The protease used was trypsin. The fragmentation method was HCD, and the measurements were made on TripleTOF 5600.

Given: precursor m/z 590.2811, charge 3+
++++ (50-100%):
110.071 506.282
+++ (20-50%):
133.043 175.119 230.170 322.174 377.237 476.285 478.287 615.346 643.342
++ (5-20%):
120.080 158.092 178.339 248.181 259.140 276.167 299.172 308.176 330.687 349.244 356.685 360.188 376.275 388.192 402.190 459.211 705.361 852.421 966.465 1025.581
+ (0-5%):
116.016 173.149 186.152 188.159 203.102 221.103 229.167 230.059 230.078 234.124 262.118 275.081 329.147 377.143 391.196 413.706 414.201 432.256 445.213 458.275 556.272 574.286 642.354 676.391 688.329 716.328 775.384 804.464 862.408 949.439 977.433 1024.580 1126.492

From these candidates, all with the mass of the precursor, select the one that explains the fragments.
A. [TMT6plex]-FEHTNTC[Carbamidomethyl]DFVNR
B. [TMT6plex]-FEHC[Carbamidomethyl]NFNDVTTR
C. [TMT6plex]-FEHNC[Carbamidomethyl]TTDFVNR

B, namely [TMT6plex]-FEHC[Carbamidomethyl]NFNDVTTR. Match counts for b and y ions: 6 for A, 12 for B and 8 for C.

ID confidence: 99%
Explained peaks: b(2) 506.282 | H immonium 110.071 | whole tag 230.170 | b(3) 643.342 | b(1) 377.237 | y(4) 476.285 | C(cam) immonium 133.043 | a(2) 478.287 | y(1) 175.119 | a(3) 615.346 | b(3)^2 322.174 | a(1) 349.244 | F immonium 120.080 | y(7) 852.421 | y(2)-NH3 259.140 | b(4)^2 402.190 | y(8) 966.465 | y(2) 276.167 | b(5)^2 459.211 | y(1)-NH3 158.092 | y(3)-NH3 360.188 | internal-C[Carbamidomethyl]N 275.081 | y(6)-NH3 688.329 | internal-NF 262.118 | internal-NDV 329.147 | internal-ND 230.078 | y(8)-NH3 949.439 | internal-TT 203.102 | y(9) 1126.492 | y(4)-H2O 458.275 | y(5)-NH3 574.286 | internal-NF-CO 234.124